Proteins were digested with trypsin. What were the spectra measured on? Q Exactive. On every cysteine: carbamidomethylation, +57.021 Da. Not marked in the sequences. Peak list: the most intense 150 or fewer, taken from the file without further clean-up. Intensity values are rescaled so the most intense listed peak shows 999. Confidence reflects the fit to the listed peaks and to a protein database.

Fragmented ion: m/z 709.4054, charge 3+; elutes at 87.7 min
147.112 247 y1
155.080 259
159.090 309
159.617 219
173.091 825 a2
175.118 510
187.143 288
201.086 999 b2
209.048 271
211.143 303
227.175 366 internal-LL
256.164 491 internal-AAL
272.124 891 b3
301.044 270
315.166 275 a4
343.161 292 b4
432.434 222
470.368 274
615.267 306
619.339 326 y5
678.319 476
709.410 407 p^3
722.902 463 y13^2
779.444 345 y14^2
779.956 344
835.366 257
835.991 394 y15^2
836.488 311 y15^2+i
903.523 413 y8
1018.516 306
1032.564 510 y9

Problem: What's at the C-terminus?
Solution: Residue: lysine (K).

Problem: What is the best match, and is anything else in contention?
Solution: AEAALLLIDALEGVKEQSKK
ID confidence: firm

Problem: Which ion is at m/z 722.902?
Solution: Identity of m/z 722.902: y13^2 - the last 13 residues (IDALEGVKEQSKK), charge 2+.

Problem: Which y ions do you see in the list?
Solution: y1, y5, y8, y9, y13, y14 and y15.

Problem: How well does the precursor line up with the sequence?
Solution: Computed m/z 709.4071, giving -2.4 ppm error.

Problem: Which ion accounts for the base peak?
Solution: m/z 201.086 is identified as b2, representing the first 2 residues (AE), charge 1+.